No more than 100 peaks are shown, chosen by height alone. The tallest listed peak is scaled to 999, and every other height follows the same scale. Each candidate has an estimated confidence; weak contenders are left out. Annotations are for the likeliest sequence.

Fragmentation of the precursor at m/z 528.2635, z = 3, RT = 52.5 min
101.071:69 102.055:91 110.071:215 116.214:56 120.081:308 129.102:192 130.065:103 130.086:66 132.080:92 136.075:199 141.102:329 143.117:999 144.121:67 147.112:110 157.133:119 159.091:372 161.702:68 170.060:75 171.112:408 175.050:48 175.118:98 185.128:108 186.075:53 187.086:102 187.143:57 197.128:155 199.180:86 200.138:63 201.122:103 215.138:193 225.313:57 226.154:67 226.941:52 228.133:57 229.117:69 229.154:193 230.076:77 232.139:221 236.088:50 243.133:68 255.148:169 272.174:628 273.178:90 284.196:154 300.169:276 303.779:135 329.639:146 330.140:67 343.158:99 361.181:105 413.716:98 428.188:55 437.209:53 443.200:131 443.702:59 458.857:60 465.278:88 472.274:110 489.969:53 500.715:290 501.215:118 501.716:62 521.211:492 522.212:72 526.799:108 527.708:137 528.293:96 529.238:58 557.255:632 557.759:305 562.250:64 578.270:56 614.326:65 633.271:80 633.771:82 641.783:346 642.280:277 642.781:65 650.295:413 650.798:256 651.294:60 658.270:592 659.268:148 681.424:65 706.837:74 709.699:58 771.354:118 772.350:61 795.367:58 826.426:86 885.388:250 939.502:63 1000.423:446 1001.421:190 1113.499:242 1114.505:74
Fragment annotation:
143.117 → a2
557.255 → y9++
272.174 → internal IW-CO
658.270 → y5
521.211 → y4
1000.423 → y8
650.295 → y10++
171.112 → b2
159.091 → immonium W
641.783 → y10-NH3++
557.759 → y9++ isotope
500.715 → y8++
642.280 → y10-NH3++ isotope
300.169 → internal IW
650.798 → y10++ isotope
885.388 → y7
1113.499 → y9
232.139 → y2
110.071 → immonium H
1001.421 → y8 isotope
284.196 → b3
659.268 → y5 isotope
329.639 → y5++
443.200 → y7++
501.215 → y8++ isotope
771.354 → y6
361.181 → y3
201.122 → internal LD-CO
343.158 → internal LDN
175.118 → y1
102.055 → immonium E
273.178 → internal IW-CO isotope
230.076 → internal DN
1114.505 → y9 isotope
706.837 → y11++
522.212 → y4 isotope
229.117 → internal LD
144.121 → a2 isotope
330.140 → y5++ isotope
642.781 → y10-NH3++ 2nd isotope
200.138 → internal NL-CO
501.716 → y8++ 2nd isotope
651.294 → y10++ 2nd isotope
443.702 → y7++ isotope
529.238 → internal WLDN
228.133 → internal NL
Candidate: GIIWLDNLHC[Carbamidomethyl]EGR 99%
Mods: carbamidomethylation on C10
Chemical formula: C69H107N21O20S
Share of listed intensity explained: 67%
Residues the ladder does not order: G1-I2

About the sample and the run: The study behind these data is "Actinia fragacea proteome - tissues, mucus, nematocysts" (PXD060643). Sample species: Actinia fragacea. Conditions of this sample: extract: SDT buffer protein extract, trypsin digest. For digestion, trypsin was used. Instrument = Q Exactive HF; fragmentation = HCD.